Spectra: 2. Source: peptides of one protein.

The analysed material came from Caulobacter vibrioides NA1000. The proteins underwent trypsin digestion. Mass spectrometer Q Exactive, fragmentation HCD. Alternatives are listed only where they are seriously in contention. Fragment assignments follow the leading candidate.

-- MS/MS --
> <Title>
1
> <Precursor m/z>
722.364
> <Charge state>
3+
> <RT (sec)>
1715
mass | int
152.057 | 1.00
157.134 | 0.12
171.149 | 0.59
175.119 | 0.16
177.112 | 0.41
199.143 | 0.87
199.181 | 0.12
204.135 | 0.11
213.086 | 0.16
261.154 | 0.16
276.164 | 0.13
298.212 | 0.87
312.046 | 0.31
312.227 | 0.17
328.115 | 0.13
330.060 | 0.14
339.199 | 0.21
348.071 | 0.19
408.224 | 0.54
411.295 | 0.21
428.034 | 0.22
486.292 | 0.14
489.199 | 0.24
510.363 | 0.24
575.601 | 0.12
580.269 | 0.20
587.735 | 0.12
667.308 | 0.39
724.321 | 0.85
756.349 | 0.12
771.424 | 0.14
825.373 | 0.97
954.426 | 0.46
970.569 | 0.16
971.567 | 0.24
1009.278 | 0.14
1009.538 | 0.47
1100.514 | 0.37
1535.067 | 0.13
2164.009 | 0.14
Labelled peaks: y2 +GK (204.135) | y3 +G (261.154) | y4 +F (408.224) | y6 +GD (580.269) | y7 +S (667.308) | y8 +G (724.321) | y9 +T (825.373) | y10 +E (954.426) | b2 +VV (199.143) | b3 +V (298.212) | b5 +VL (510.363) | a2 (171.149) | DP internal (213.086) | VVL internal (312.227) | DPD internal (328.115) | VVVL internal (411.295) | PDFE internal (489.199)
Proposed sequence: VVVVLINDPDFETGSGDFGGK - 0.98

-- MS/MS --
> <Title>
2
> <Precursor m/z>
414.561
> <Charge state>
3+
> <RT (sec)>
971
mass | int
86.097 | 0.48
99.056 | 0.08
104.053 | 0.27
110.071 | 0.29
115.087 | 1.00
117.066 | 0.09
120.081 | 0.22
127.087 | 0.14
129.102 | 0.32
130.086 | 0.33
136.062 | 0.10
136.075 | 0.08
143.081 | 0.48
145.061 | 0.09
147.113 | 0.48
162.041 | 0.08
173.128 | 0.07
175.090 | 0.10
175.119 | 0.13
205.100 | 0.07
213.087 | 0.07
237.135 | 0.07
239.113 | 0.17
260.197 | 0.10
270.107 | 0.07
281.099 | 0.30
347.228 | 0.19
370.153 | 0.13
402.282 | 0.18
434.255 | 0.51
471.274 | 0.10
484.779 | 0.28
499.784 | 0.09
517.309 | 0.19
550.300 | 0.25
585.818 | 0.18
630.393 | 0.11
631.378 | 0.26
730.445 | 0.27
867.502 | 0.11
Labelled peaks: y1 +K (147.113) | y2 +I (260.197) | y3 +S (347.228) | y6 +NAV (631.378) | y7 +V (730.445) | y8 +H (867.502) | y8++ (434.255) | y9++ +T (484.779) | y10++ +M (550.300) | y11++ +A (585.818) | b2 +AA (143.081) | y1-H2O (129.102) | y1-NH3 (130.086) | a2 (115.087) | HV internal (237.135) | TH internal (239.113) | MTH internal (370.153) | imm. L/I (86.097) | imm. M (104.053) | imm. H (110.071)
Proposed sequence: AAMTHVNAVSIK - 0.99

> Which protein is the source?
M28-family zinc peptidase (CCNA_03205, A0A0H3CE84).

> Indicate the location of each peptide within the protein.
AAMTHVNAVSIK (119-130), VVVVLINDPDFETGSGDFGGK (160-180).

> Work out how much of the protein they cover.
Out of 550 residues, 33; that is 6%.